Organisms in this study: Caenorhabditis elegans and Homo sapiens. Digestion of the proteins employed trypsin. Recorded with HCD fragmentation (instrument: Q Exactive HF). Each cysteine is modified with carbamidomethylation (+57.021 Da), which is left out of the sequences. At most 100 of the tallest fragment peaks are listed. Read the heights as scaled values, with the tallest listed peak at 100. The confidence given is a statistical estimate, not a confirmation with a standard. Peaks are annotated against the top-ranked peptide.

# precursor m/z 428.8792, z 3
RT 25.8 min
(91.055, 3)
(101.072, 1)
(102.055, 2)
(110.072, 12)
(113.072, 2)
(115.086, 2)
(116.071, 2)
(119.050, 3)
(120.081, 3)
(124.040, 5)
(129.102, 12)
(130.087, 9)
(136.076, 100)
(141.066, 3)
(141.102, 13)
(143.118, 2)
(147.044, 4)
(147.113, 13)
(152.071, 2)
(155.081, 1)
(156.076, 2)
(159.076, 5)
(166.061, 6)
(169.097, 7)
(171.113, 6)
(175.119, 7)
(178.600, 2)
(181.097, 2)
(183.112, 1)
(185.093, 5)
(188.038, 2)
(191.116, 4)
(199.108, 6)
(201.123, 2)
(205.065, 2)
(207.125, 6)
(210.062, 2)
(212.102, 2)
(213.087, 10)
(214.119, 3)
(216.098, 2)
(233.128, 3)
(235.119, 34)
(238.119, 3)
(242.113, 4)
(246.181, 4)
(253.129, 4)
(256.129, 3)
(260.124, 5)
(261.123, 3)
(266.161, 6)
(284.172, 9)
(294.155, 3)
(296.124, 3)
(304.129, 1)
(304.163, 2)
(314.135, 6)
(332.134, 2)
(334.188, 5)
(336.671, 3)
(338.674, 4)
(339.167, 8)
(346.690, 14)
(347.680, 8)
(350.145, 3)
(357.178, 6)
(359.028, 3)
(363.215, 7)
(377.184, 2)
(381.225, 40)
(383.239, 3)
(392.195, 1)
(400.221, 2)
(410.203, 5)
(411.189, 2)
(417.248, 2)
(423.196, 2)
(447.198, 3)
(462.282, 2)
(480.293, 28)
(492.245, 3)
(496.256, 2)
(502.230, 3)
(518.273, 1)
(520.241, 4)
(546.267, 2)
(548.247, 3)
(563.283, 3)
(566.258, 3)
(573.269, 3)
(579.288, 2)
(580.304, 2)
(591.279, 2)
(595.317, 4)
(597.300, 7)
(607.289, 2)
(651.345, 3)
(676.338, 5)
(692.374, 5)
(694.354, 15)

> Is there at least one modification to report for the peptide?
None.

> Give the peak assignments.
147.113 (y_1 +K) | 284.172 (y_2 +H) | 381.225 (y_3 +P) | 191.116 (y_3 2+) | 496.256 (y_4 +D) | 597.300 (y_5 +T) | 694.354 (y_6 +P) | 347.680 (y_6 2+) | 169.097 (b_2 +AP) | 591.279 (b_6) | 129.102 (y_1-H2O) | 130.087 (y_1-NH3) | 266.161 (y_2-H2O) | 363.215 (y_3-H2O) | 579.288 (y_5-H2O) | 676.338 (y_6-H2O) | 338.674 (y_6-H2O 2+) | 339.167 (y_6-NH3 2+) | 410.203 (b_5-H2O) | 573.269 (b_6-H2O) | 141.102 (a_2) | 563.283 (a_6) | 141.066 (int TG-H2O) | 159.076 (int TG) | 171.113 (int PT-CO) | 181.097 (int PT-H2O) | 185.093 (int DP-CO) | 199.108 (int PT) | 207.125 (int PH-CO) | 213.087 (int DP) | 235.119 (int PH) | 238.119 (int PTG-H2O) | 242.113 (int TGT-H2O) | 256.129 (int PTG) | 260.124 (int TGT) | 296.124 (int PTD-H2O) | 314.135 (int PTD) | 350.145 (int DPH) | 357.178 (int PTGT) | 411.189 (int PTDP) | 520.241 (int PTGTY) | 548.247 (int PTDPH) | 110.072 (imm. H) | 136.076 (imm. Y)

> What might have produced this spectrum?
1. APTGTYPTDPHK | 99%
Looks chimeric with: YPDPHVK, 2+, precursor 428.22. Ions: 246.181 (y_2) | 261.123 (b_2) | 383.239 (y_3) | 480.293 (y_4) | 595.317 (y_5) | 692.374 (y_6)